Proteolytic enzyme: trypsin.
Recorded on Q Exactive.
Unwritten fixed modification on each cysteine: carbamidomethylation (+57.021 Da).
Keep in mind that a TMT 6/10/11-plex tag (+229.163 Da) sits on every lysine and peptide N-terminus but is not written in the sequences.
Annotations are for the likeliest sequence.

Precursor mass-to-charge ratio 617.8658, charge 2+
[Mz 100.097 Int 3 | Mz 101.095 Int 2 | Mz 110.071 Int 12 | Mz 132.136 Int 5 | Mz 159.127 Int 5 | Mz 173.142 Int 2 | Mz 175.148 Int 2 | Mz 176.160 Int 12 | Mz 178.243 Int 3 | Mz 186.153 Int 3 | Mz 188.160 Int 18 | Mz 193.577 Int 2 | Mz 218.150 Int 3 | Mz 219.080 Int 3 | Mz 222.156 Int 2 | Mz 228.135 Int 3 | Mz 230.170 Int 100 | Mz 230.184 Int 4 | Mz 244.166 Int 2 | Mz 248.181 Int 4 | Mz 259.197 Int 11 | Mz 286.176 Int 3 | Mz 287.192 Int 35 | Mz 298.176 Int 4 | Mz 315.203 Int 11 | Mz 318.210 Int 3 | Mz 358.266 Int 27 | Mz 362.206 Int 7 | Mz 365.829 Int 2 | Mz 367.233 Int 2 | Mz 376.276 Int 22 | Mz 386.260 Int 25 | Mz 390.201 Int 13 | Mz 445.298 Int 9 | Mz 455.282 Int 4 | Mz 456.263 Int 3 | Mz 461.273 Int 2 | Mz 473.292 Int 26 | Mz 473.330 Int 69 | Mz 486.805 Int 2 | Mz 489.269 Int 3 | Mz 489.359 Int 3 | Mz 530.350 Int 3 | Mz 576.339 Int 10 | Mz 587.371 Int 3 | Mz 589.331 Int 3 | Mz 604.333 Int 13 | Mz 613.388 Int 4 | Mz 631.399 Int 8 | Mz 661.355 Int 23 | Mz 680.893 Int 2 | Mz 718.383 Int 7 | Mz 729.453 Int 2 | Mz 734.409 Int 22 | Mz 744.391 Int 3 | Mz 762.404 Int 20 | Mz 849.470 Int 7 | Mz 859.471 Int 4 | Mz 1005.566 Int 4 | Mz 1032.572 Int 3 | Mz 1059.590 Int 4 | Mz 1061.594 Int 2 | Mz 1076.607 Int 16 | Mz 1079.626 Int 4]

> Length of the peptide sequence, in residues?
8 residues.

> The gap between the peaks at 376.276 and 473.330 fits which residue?
The match is proline (P): gap 97.054, residue mass 97.053.

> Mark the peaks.
tag ion 230.170, y2 473.330, b1 287.192, a2 358.266, b3 473.292, b2 386.260, b5 661.355, a6 734.409, y1 376.276, b6 762.404, b4 604.333, a1 259.197, a4 576.339, a3 445.298, y4 631.399, y6 849.470, y4-H2O 613.388, b3-H2O 455.282, b6-H2O 744.391, SM internal 219.080

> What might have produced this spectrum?
GVSMGTPK [99%]

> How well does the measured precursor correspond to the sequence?
theoretical_mz=617.8651; error=+1.1 ppm.

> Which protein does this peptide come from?
Cation-independent mannose-6-phosphate receptor (IGF2R, P11717), residues 1769 to 1776.

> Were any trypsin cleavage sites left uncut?
Zero.

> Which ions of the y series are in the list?
y1, y2, y4 and y6.